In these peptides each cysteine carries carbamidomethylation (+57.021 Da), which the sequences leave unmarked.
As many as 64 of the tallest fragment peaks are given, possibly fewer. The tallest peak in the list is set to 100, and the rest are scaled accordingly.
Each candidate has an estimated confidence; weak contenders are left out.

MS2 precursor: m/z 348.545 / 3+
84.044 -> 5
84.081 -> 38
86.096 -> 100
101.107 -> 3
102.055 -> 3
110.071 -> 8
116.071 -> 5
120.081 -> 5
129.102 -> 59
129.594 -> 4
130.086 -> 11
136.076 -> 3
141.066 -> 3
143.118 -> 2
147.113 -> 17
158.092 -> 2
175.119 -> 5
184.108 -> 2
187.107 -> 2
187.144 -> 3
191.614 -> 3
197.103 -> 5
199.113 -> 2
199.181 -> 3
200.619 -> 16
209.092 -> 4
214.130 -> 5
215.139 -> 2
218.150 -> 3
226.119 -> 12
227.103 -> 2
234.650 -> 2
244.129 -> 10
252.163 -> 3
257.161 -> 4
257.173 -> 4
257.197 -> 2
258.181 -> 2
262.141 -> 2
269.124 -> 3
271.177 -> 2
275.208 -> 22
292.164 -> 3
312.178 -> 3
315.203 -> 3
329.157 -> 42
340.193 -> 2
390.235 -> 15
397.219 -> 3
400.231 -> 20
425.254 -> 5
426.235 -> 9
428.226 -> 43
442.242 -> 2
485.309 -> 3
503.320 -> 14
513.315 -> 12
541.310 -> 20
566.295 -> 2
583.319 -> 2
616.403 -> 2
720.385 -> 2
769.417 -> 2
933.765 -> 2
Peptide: GRN[+0.9840]VLIDKK
Reliability: 99%
Runners-up: none found
Mods: deamidation on N3
Formula: C45H82N14O14
Calculated mass: 1042.6135 Da
Backbone bonds with an ion: 7 of 8
Neutral mass: 1042.613 Da
Interpreted peaks: K-NH3 immonium 84.081; L/I immonium 86.096; K immonium 101.107; y1-H2O+ 129.102; y2-NH3++ 129.594; y1-NH3+ 130.086; y1+ 147.113; y3-NH3++ 187.107; b2-NH3+ 197.103; b2+ 214.130; internal DK 244.129; y4++ 252.163; y2-H2O+ 257.197; y2-NH3+ 258.181; y2+ 275.208; b3+ 329.157; y3+ 390.235; a4+ 400.231; b4+ 428.226; y4-H2O+ 485.309; y4+ 503.320; a5+ 513.315; b5+ 541.310; y5+ 616.403; b7+ 769.417

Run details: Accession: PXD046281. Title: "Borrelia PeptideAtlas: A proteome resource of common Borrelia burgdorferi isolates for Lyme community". Organism of origin: Borreliella burgdorferi. Experimental condition: run type: fraction series; strain: B31-5A4; extract: total proteome, high pH reversed-phase fractionation; fraction: fraction 1.